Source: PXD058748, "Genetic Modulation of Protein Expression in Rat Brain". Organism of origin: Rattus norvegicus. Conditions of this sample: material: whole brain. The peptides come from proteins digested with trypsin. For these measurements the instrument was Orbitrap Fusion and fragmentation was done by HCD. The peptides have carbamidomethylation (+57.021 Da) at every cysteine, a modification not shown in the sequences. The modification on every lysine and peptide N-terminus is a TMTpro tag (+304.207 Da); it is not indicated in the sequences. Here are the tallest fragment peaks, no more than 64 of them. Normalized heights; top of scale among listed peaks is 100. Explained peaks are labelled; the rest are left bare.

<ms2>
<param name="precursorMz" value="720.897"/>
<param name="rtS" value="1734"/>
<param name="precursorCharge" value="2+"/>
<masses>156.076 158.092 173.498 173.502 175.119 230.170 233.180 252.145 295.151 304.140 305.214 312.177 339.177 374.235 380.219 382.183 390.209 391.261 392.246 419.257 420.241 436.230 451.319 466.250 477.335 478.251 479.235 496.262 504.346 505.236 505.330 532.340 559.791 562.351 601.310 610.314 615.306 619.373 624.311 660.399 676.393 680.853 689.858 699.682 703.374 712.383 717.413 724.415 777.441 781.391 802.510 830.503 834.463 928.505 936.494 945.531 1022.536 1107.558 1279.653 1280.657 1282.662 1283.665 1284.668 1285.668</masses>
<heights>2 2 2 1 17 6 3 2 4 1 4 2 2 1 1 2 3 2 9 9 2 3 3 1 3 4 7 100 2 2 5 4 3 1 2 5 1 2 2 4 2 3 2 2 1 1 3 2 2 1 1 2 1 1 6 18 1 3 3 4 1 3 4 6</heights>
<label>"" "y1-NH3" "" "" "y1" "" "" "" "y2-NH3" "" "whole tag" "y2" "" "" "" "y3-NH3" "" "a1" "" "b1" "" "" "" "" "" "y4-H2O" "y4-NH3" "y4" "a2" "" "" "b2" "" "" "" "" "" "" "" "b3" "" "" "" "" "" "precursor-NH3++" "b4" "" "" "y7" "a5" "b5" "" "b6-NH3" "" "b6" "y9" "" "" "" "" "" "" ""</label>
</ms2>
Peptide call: NLQGLDPSHR - 99%
Modified residues: only the fixed ones
Elemental formula: C55[13C]7H102N18[15N]2O19
Bond coverage: 8 of 9
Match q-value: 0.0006
From protein: Cholecystokinin (Cck, P01355)
Protein positions: 82-91
Organism: Rattus norvegicus
Measured neutral mass: 1439.779 Da
Residues whose order the peaks leave open: P7-S8